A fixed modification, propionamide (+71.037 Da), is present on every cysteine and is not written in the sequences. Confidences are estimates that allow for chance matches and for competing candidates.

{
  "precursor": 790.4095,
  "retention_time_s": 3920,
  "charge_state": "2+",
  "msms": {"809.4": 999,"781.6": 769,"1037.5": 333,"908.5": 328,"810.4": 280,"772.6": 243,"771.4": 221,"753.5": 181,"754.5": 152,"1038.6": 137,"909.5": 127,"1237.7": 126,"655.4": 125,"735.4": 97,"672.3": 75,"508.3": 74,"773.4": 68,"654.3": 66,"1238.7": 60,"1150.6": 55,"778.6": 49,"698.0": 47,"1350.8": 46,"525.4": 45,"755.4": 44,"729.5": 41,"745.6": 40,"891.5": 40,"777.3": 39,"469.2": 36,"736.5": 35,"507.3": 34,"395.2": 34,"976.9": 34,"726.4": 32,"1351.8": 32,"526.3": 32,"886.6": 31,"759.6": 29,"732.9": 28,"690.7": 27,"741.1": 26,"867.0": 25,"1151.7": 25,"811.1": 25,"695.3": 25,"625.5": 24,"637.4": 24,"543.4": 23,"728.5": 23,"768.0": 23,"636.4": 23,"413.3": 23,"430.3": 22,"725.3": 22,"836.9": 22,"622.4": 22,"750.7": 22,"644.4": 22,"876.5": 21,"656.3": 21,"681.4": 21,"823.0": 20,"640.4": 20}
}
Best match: QTISLEVPNEFFR
Estimated confidence: near certain, 99%
Modified residues: none; Calculated monoisotopic mass: 1578.8042 Da; Precursor error: +0.2 ppm; Bond coverage: 8 of 12
Fragment assignments:
m/z 413.3: b4-NH3
m/z 430.3: b4
m/z 469.2: y3
m/z 525.4: b5-H2O
m/z 543.4: b5
m/z 644.4: a6
m/z 654.3: b6-H2O
m/z 655.4: b6-NH3
m/z 656.3: b6-NH3 13C
m/z 672.3: b6
m/z 695.3: y5-NH3
m/z 726.4: y12++
m/z 753.5: b7-H2O
m/z 771.4: b7
m/z 781.6: parent-H2O++
m/z 809.4: y6
m/z 810.4: y6 13C
m/z 891.5: y7-NH3
m/z 908.5: y7
m/z 909.5: y7 13C
m/z 1037.5: y8
m/z 1038.6: y8 13C
m/z 1150.6: y9
m/z 1151.7: y9 13C
m/z 1237.7: y10
m/z 1238.7: y10 13C
m/z 1350.8: y11
m/z 1351.8: y11 13C

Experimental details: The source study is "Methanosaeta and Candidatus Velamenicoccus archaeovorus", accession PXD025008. Conditions of this sample: run type: fraction series; organism: Methanosaeta and Candidatus Velamenicoccus archaeovorus (enrichment culture); material: cells; medium: methanogenic medium with limonene as carbon source; extract: 10 000 S pellet (10kS cells); fraction: gel slice 02. Digest: trypsin. Fragmentation was carried out by CID, with LTQ Orbitrap Velos as the instrument. MS2 resolution: low (0.5 m/z tolerance).